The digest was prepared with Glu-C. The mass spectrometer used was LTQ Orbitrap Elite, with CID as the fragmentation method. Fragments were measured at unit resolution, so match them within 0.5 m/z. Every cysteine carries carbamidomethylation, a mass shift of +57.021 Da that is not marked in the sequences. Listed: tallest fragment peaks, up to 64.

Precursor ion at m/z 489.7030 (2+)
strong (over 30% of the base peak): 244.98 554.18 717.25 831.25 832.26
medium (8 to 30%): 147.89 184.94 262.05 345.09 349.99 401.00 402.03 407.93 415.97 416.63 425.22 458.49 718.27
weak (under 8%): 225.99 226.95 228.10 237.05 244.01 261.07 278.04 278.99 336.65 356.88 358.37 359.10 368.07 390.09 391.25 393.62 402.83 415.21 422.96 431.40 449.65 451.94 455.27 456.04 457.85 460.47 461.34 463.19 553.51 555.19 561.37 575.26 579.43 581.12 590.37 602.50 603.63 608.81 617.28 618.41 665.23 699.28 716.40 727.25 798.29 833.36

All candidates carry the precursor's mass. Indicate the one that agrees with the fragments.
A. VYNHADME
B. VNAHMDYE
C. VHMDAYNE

C (VHMDAYNE). b and y ion matches: 7 for A, 4 for B and 11 for C.

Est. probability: 99%
Peak annotations:
717.25: b6
831.25: b7
554.18: b5
832.26: b7 13C
244.98: y2-NH3
262.05: y2
718.27: b6 13C
147.89: y1
425.22: y3
555.19: b5 13C
368.07: b3
237.05: b2
244.01: y2-H2O
699.28: b6-H2O